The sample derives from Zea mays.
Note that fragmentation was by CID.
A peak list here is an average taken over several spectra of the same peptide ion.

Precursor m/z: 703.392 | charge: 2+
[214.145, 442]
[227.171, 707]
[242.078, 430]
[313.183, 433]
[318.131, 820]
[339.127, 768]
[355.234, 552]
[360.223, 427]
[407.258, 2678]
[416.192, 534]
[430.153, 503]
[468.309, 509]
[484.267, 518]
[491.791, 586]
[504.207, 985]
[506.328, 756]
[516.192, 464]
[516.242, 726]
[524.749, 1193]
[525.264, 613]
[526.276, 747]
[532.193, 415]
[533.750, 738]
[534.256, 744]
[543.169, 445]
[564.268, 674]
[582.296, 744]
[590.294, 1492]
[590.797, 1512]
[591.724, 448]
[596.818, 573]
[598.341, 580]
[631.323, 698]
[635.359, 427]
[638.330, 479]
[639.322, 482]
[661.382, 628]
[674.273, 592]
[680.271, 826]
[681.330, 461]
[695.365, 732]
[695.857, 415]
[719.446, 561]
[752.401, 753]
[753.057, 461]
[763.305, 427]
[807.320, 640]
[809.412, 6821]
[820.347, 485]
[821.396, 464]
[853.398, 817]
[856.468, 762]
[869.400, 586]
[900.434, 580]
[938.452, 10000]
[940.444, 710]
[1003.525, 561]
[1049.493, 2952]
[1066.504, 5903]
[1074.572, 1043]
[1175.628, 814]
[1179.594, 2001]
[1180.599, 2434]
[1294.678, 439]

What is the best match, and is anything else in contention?
LLLQEGDMVFIK (prob. 99%)

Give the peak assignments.
y8 = 938.45 | y7 = 809.41 | y9 = 1066.50 | y9-NH3 = 1049.49 | y3 = 407.26 | y10 isotope = 1180.60 | y10 = 1179.59 | y10²⁺ isotope = 590.80 | y10²⁺ = 590.29 | y9-H2O²⁺ = 524.75 | y4 = 506.33 | y6 = 752.40 | y9²⁺ isotope = 534.26 | y9²⁺ = 533.75 | b2 = 227.17 | b8 = 900.43 | internal LLQ = 355.23 | internal LLQE = 484.27 | b4 = 468.31 | internal QEGD = 430.15 | y11-NH3²⁺ = 638.33 | internal VFI = 360.22

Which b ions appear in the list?
b2, b4 and b8.

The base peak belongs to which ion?
The ion y8 accounts for m/z 938.452: the last 8 residues (EGDMVFIK), charge 1+.